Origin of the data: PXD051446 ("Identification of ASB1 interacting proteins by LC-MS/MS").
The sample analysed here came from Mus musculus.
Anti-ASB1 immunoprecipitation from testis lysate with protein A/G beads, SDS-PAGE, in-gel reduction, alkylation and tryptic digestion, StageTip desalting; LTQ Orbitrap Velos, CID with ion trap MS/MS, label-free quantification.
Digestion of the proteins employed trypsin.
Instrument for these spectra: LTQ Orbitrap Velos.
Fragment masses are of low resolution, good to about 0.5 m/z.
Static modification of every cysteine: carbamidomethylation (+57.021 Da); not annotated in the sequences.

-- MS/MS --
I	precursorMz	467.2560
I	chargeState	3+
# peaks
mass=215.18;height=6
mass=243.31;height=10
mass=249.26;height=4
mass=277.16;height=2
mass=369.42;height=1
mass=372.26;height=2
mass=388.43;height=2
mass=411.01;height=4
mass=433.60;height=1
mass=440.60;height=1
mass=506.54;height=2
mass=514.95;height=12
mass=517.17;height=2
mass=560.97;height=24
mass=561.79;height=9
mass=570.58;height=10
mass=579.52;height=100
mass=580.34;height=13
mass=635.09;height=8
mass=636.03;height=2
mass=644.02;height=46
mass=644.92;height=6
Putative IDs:
1. LEELRNQELQK, probability 0.99
Molecular formula: C59H102N18O21
Backbone bonds with an ion: 3 of 10
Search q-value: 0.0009
From protein: Paraspeckle component 1 (Pspc1, Q8R326)
Measured neutral mass: 1398.746 Da
Residues whose order the peaks leave open: L4-K11
Explained peaks: 579.52 (y9^2); 644.02 (y10^2); 514.95 (y8^2); 570.58 (y9-H2O^2); 243.31 (b2); 635.09 (y10-H2O^2); 215.18 (a2)